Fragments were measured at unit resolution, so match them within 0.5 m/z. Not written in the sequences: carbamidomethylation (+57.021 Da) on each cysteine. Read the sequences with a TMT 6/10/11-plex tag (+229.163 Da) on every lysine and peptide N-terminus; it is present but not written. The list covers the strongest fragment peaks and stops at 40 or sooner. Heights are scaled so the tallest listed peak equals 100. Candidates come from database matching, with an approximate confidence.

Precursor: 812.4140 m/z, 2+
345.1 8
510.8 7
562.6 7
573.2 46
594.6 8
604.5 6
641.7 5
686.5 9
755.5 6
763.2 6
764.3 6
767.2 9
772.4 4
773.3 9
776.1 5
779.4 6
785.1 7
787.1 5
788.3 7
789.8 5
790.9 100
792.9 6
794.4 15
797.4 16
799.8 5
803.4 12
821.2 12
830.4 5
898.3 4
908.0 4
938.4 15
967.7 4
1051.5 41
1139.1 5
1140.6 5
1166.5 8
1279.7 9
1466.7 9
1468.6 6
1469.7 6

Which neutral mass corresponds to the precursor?
Multiplying (m/z − 1.00728) by 2 gives a neutral mass of 1622.813 Da.

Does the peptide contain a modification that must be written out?
None.

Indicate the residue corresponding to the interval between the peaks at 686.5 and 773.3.
The gap equals 86.8 and corresponds to serine (S), which has a residue mass of 87.0.

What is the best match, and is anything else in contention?
DLDISSSTQCLR
Certainty: 99%
Not ruled out: none

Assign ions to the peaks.
573.2 = b3+ | 1051.5 = y9+ | 938.4 = y8+ | 803.4 = prec-H2O++ | 1279.7 = y11+ | 686.5 = b4+ | 773.3 = b5+ | 1166.5 = y10+ | 345.1 = b1+ | 755.5 = b5-H2O+

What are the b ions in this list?
b1, b3, b4 and b5.

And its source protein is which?
Ribonucleases P/MRP protein subunit POP6 (POP6, P53218), residues 13 to 24.

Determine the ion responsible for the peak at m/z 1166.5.
The signal at m/z 1166.5 corresponds to y10+, namely the last 10 residues (DISSSTQCLR), charge 1+.